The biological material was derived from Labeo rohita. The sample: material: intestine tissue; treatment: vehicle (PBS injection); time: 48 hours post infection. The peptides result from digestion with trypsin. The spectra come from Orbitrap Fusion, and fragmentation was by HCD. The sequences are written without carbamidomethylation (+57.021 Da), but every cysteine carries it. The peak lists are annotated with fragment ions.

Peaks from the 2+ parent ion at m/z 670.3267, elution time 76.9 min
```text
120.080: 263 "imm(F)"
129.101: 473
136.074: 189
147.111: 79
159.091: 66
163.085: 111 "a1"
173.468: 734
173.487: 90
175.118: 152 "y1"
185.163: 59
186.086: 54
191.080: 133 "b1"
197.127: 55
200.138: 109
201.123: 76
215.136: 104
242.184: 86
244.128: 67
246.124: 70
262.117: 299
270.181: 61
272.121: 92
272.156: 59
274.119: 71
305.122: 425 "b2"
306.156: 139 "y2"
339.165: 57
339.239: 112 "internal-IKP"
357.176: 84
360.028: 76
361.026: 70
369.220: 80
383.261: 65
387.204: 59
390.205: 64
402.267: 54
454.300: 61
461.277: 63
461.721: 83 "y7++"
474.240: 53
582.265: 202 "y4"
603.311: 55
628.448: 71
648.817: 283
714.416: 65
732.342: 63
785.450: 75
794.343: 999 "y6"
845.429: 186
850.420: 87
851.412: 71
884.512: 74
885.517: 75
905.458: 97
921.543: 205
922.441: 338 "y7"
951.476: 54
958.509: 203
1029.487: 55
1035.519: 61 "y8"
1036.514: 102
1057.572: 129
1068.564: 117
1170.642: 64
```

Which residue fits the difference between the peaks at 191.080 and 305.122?
The separation is 114.042, consistent with asparagine (N) at residue mass 114.043.

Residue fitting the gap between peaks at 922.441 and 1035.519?
The separation is 113.078, consistent with leucine or isoleucine (L/I) at residue mass 113.084.

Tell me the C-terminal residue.
R = arginine.

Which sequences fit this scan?
(carb)-FNIKPDFEMR
Assignment confidence: 85%

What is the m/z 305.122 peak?
The peak at m/z 305.122 is b2: the first 2 residues (FN), charge 1+.

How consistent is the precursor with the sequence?
The expected m/z is 670.3268, making the error -0.2 ppm.

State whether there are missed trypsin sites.
There are none.